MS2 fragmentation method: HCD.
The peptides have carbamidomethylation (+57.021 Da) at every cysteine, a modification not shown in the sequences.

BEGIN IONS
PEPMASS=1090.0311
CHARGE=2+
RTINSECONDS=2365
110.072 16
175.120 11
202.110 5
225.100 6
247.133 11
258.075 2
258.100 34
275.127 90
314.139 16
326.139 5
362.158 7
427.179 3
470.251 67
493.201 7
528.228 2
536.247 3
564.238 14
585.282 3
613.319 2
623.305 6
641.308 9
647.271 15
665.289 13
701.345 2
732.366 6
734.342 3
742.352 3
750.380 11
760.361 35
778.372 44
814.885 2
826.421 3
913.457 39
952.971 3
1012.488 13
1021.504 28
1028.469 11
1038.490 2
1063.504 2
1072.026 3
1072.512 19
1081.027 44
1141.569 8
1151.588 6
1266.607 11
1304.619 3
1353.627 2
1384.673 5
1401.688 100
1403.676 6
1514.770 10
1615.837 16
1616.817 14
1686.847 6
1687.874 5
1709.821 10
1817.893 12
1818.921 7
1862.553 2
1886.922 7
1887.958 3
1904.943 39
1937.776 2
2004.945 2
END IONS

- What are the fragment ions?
  175.120 = y1, 470.251 = y4, 585.282 = y5, 826.421 = y8, 913.457 = y9, 1028.469 = y10, 1141.569 = y11, 1304.619 = y12, 1401.688 = y13, 701.345 = y13++, 1514.770 = y14, 1615.837 = y15, 1686.847 = y16, 1817.893 = y17, 1904.943 = y18, 952.971 = y18++, 1021.504 = y19++, 275.127 = b2, 362.158 = b3, 493.201 = b4, 564.238 = b5, 665.289 = b6, 778.372 = b7, 1038.490 = b9, 1151.588 = b10, 1266.607 = b11, 1353.627 = b12, 1709.821 = b16, 2004.945 = b19, 1384.673 = y13-NH3, 1886.922 = y18-H2O, 1012.488 = y19-H2O++, 647.271 = b6-H2O, 760.361 = b7-H2O, 247.133 = a2, 536.247 = a5, 750.380 = a7, 1081.027 = precursor-H2O++, 225.100 = HS internal, 427.179 = HSMA internal, 110.072 = Imm-H

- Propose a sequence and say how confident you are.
  HHSMATLPYLDSGALDGTHR (99%)

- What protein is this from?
  CMP-N-acetylneuraminate-beta-galactosamide-alpha-2,3-sialyltransferase 2 (ST3GAL2, Q16842), residues 28 to 47.